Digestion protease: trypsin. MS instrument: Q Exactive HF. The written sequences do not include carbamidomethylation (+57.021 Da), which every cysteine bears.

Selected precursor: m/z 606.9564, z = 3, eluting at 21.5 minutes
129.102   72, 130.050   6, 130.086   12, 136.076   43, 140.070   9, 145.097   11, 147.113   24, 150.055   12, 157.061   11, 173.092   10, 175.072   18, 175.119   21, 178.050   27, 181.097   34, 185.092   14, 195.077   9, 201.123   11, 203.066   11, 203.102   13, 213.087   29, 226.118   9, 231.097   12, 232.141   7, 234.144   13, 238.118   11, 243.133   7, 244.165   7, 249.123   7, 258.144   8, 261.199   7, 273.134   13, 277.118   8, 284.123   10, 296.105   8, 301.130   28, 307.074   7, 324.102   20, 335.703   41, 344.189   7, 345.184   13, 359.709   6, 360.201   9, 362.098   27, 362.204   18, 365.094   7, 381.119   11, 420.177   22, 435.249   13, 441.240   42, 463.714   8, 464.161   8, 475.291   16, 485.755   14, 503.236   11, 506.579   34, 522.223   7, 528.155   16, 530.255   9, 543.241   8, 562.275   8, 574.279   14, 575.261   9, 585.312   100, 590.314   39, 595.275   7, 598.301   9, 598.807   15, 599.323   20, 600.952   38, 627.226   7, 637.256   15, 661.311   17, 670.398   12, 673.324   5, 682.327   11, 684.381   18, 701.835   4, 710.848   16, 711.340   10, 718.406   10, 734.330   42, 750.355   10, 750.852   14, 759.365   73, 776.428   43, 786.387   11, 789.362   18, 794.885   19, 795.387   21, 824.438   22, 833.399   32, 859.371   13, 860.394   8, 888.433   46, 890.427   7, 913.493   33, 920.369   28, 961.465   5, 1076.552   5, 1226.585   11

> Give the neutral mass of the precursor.
From (m/z − 1.00728) × 3 we get 1817.847 Da.

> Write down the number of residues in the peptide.
Peptide length = 16 residues.

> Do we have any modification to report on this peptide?
No.

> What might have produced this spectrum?
ETAPGHTEDYKDLSQK [99%]

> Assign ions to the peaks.
y1 (147.113) | y3 (362.204) | y4 (475.291) | y5 (590.314) | y6 (718.406) | y6++ (359.709) | y7++ (441.240) | y10 (1226.585) | y11++ (682.327) | y12++ (710.848) | y13++ (759.365) | y13+++ (506.579) | y14++ (794.885) | y14+++ (530.255) | b2 (231.097) | y1-H2O (129.102) | y1-NH3 (130.086) | y2-NH3 (258.144) | y3-H2O (344.189) | y3-NH3++ (173.092) | y11-H2O++ (673.324) | y12-H2O++ (701.835) | y13-H2O++ (750.355) | y13-NH3++ (750.852) | b2-H2O (213.087) | b3-H2O (284.123) | b6-H2O (575.261) | b9-H2O (920.369) | a2 (203.102) | precursor-H2O+++ (600.952) | int(APG) (226.118) | int(DYKD) (522.223) | int(PGHTED) (637.256) | imm Y (136.076) | y14++ isotope (795.387)
Probably co-isolated: YCGM[+15.9949]VPQGAGR (2+), giving y1 (175.119) | y2 (232.141) | b2 (324.102) | y4 (360.201) | b3 (381.119) | b4 (528.155) | y6 (585.312) | b5 (627.226) | y7 (684.381) | y9 (888.433)